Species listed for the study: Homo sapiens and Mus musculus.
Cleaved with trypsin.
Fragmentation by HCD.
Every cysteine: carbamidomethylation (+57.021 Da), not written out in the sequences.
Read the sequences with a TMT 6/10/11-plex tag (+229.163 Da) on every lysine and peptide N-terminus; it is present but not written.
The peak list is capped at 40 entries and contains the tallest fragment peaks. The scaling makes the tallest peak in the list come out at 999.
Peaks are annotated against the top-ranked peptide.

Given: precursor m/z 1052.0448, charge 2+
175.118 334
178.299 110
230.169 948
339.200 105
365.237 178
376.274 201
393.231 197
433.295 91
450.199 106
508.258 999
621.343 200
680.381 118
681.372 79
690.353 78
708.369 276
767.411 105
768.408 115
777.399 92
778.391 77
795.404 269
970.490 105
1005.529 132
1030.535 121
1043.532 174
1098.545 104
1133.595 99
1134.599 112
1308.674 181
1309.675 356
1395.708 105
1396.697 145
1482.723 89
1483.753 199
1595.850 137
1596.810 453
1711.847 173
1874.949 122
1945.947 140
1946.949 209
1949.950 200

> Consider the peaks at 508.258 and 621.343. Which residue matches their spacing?
Taking the difference yields 113.085, in agreement with leucine or isoleucine (L/I), residue mass 113.084.

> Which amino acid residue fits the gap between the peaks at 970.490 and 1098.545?
The spacing of 128.055 matches glutamine (Q), whose residue mass is 128.059.

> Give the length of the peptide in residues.
16 amino acid residues.

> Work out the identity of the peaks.
  175.12 y1
  970.49 y8
  1098.55 y9
  1308.67 y11
  1395.71 y12
  1482.72 y13
  393.23 b1
  508.26 b2
  621.34 b3
  708.37 b4
  795.40 b5
  1005.53 b7
  1133.60 b8
  450.20 y3-NH3
  690.35 b4-H2O
  777.40 b5-H2O
  365.24 a1
  680.38 a4
  767.41 a5
  1043.53 precursor-NH3 2+
  339.20 internal-PIQ
  230.17 tag ion
  1134.60 b8 13C

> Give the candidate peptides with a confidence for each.
YDLSSPIQTTSTLYER (prob. 99%)